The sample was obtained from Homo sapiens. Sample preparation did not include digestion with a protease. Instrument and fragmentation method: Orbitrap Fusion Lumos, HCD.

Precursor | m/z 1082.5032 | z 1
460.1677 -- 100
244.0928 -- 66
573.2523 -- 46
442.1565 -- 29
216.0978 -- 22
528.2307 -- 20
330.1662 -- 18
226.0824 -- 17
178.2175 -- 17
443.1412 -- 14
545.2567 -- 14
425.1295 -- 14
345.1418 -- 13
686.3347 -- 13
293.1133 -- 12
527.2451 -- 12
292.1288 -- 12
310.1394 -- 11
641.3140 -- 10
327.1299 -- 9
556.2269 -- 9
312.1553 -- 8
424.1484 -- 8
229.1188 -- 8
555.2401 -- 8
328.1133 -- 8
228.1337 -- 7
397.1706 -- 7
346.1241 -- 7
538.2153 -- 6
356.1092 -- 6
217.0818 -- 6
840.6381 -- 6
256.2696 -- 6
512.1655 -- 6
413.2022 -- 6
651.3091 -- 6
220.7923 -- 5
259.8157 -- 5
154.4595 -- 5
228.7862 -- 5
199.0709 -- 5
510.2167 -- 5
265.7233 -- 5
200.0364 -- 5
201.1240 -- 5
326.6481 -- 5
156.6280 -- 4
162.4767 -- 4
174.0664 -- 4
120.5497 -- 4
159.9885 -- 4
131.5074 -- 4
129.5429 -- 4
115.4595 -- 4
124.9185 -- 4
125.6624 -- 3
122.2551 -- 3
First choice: NETDILSQY (99%)
Molecular formula: C46H71N11O19
Precursor mass error: +2.9 ppm
Source protein: Metastasis-associated protein MTA2 (MTA2, O94776)
Protein's organism: Homo sapiens
Neutral mass: 1081.496 Da
Residues whose order the peaks leave open: N1-E2, Q8-Y9
Interpreted peaks: y2 (310.14), y3 (397.17), b2 (244.09), b3 (345.14), b4 (460.17), b5 (573.25), b6 (686.33), y2-H2O (292.13), b4-H2O (442.16), b4-NH3 (443.14), b5-H2O (555.24), b5-NH3 (556.23), a2 (216.10), a5 (545.26), int. TD-H2O (199.07), int. LS (201.12), int. TD (217.08), int. DI (229.12), int. TDI-H2O (312.16), int. ETD-H2O (328.11), int. TDI (330.17), int. ETD (346.12)